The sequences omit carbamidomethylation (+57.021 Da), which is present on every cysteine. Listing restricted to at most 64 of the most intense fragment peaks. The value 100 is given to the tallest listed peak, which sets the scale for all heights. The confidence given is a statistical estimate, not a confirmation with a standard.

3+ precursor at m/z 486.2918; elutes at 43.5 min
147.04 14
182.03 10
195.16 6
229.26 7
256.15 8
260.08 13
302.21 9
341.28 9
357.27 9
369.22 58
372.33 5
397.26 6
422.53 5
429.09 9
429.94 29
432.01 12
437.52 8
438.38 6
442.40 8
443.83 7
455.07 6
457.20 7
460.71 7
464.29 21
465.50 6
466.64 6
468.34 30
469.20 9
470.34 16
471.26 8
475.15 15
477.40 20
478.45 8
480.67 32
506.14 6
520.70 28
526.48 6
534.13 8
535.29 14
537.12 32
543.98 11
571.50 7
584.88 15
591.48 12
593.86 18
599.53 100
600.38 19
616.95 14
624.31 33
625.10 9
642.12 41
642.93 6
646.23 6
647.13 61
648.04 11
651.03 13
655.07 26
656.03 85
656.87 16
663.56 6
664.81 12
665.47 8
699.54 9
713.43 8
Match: RSILENLRSKIQ
Certainty: confident, 99%
Modifications: none
Elemental formula: C62H113N21O19
Mass error: +1.0 ppm
Backbone bonds with an ion: 8 of 11
Protein match: Fibrinogen beta chain (FGB, P02675)
Protein's organism: Homo sapiens
Observed mass: 1455.854 Da
Specificity: one end was not made by the enzyme
Stretches of unproven order: S2-L4, L7-R8
Peak annotations: 599.53 -> b10 2+, 656.03 -> b11 2+, 647.13 -> b11-H2O 2+, 480.67 -> prec-H2O 3+, 429.94 -> y7 2+, 470.34 -> b4, 475.15 -> y4, 535.29 -> b9 2+, 147.04 -> y1, 651.03 -> y11 2+, 260.08 -> y2, 357.27 -> b3 or b6 2+, 713.43 -> b6, 457.20 -> y4-H2O

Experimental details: Sample: Homo sapiens. Conditions of this sample: method: Orbitrap Fusion Lumos, chymotrypsin digest, CID. The proteins had been digested by chymotrypsin. The technique used to fragment the peptides was CID. Low-resolution MS/MS; allow 0.5 m/z on fragment masses.